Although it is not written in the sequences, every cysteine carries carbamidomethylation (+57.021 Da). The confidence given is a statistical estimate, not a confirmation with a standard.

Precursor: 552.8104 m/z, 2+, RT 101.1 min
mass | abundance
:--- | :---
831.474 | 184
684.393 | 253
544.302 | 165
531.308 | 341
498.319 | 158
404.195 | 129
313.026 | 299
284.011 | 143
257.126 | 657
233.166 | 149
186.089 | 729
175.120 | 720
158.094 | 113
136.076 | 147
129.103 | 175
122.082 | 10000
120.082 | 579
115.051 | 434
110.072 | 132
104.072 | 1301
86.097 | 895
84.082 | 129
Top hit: [+43.0058]-AAAFWALRR (0.90)
PTMs: carbamylation on the N-terminus
Formula: C51H77N17O11
Error: +6.7 ppm
Share of listed intensity explained: 28%
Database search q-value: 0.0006
From protein: Hemelipoglycoprotein, putative (IscW_ISCW021709, B7Q406)
Neutral mass: 1103.606 Da
Fragment ions:
175.120	y1
115.051	b1
186.089	b2
257.126	b3
404.195	b4
498.319	y4-NH3
684.393	y5-NH3
831.474	y6-NH3
158.094	a2
544.302	prec-NH3^2+
86.097	Imm-L/I
120.082	Imm-F

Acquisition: Species listed for the study: Ixodes scapularis and Oryctolagus cuniculus. The sample: extract: urea protein extract, trypsin digest. The peptides result from digestion with trypsin. Measurements were performed with Q Exactive HF as the instrument.